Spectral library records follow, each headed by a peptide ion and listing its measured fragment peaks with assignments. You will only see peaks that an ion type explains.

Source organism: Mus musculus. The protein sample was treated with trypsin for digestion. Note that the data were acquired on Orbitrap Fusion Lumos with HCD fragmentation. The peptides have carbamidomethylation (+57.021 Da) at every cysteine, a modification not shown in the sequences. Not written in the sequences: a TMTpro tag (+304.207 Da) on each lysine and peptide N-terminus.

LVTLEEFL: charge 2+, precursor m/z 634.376
120.081 (rel. int. 100)[imm(F)] 187.144 (rel. int. 4)[int(TL-CO)] 215.139 (rel. int. 6)[int(TL)] 231.097 (rel. int. 3)[int(EE-CO)] 241.082 (rel. int. 9)[int(EE-H2O)] 243.134 (rel. int. 9)[int(LE)]
249.123 (rel. int. 11)[int(EF-CO)] 259.092 (rel. int. 12)[int(EE)] 259.108 (rel. int. 2)[int(EF-H2O)] 277.118 (rel. int. 3)[int(EF)] 279.170 (rel. int. 21)[y2] 305.214 (rel. int. 6)[whole tag]
344.181 (rel. int. 2)[int(TLE)] 372.176 (rel. int. 2)[int(LEE)] 390.303 (rel. int. 7)[a1] 418.298 (rel. int. 35)[b1] 489.372 (rel. int. 3)[a2] 517.367 (rel. int. 41)[b2]
590.419 (rel. int. 2)[a3] 600.403 (rel. int. 32)[b3-H2O] 618.414 (rel. int. 67)[b3] 703.503 (rel. int. 5)[a4] 713.487 (rel. int. 12)[b4-H2O] 731.498 (rel. int. 42)[b4]
832.546 (rel. int. 5)[a5] 860.540 (rel. int. 49)[b5] 961.587 (rel. int. 5)[a6] 971.570 (rel. int. 1)[b6-H2O] 989.582 (rel. int. 34)[b6]
Reliability: high

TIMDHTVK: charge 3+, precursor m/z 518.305
110.071 (rel. int. 57)[imm(H)] 225.098 (rel. int. 4)[int(DH-CO)] 239.114 (rel. int. 5)[int(HT)] 253.093 (rel. int. 4)[int(DH)] 305.214 (rel. int. 21)[whole tag] 385.746 (rel. int. 12)[y4-H2O 2+]
394.751 (rel. int. 6)[y4 2+] 406.262 (rel. int. 19)[b1] 442.735 (rel. int. 4)[b5-H2O 2+] 451.320 (rel. int. 63)[y1] 451.740 (rel. int. 22)[b5 2+] 491.351 (rel. int. 4)[a2]
493.258 (rel. int. 27)[b6-H2O 2+] 502.263 (rel. int. 13)[b6 2+] 512.302 (rel. int. 26)[prec-H2O 3+] 550.388 (rel. int. 50)[y2] 650.386 (rel. int. 17)[b3] 651.435 (rel. int. 40)[y3]
765.413 (rel. int. 100)[b4] 788.493 (rel. int. 5)[y4] 902.470 (rel. int. 4)[b5]
Reliability: high

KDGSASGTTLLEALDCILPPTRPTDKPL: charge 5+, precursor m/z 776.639
229.154 (rel. int. 6)[y2] 243.134 (rel. int. 8)[int(LE)] 305.214 (rel. int. 22)[whole tag] 534.321 (rel. int. 11)[b5 2+] 606.347 (rel. int. 8)[b7 2+] 647.866 (rel. int. 10)[b8-H2O 2+]
656.872 (rel. int. 13)[b8 2+] 661.456 (rel. int. 10)[y3] 664.896 (rel. int. 10)[y9 2+] 698.390 (rel. int. 43)[b9-H2O 2+] 707.395 (rel. int. 58)[b9 2+] 713.422 (rel. int. 100)[y10 2+]
754.932 (rel. int. 22)[b10-H2O 2+] 763.937 (rel. int. 65)[b10 2+] 769.964 (rel. int. 33)[y11 2+] 820.478 (rel. int. 24)[b11 2+] 826.506 (rel. int. 10)[y12 2+] 885.000 (rel. int. 31)[b12 2+]
906.521 (rel. int. 12)[y13 2+] 920.518 (rel. int. 18)[b13 2+] 964.033 (rel. int. 7)[y14 2+] 964.535 (rel. int. 11)[y14 2+ isotope]
Reliability: high